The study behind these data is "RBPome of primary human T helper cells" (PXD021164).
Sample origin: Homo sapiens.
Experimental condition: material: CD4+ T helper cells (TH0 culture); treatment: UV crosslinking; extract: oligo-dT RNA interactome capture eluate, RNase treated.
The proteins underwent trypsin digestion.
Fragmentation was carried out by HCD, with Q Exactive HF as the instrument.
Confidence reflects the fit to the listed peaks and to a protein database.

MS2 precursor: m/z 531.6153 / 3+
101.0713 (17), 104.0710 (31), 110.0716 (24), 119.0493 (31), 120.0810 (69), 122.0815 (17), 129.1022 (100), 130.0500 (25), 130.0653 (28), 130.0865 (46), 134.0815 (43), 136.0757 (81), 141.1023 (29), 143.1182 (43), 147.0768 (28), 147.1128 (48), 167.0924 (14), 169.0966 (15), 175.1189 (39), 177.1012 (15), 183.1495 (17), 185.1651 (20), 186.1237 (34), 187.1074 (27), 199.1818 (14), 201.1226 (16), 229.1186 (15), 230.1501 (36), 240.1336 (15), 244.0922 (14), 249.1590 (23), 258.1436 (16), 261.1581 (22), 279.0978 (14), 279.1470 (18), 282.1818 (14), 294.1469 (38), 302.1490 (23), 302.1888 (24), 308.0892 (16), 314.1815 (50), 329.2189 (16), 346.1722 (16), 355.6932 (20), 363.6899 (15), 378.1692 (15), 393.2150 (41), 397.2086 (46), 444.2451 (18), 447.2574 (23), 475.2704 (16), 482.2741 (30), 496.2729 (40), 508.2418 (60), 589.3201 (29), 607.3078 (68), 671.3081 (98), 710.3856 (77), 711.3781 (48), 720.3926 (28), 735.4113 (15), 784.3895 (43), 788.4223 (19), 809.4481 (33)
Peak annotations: imm. Q (101.0713), y1-18 (129.1022), y1-17 (130.0865), imm. Y (136.0757), y1 (147.1128), b1 (186.1237), y2-64 (230.1501), internal PAL (282.1818), y2 (294.1469), b2 (314.1815), y3-64 (329.2189), b6^2+ (355.6932), y3 (393.2150), internal PALD (397.2086), y4-64 (444.2451), b4 (482.2741), internal PALDV (496.2729), y4 (508.2418), y5-64 (607.3078), y5 (671.3081), b6 (710.3856), y6-64 (720.3926), y6 (784.3895), b7 (809.4481)
Candidate peptides:
  [Carbamidomethyl]-KQPALDVLYDVM[Oxidation]K (confidence 80%)
  K[Carbamidomethyl]QPALDVLYDVM[Oxidation]K (confidence 5%)
Positional isomers that this scan does not fully resolve.
Protein: Eukaryotic translation initiation factor 3 subunit A (EIF3A, Q14152)
Location: 24-36
Neutral mass: 1591.824 Da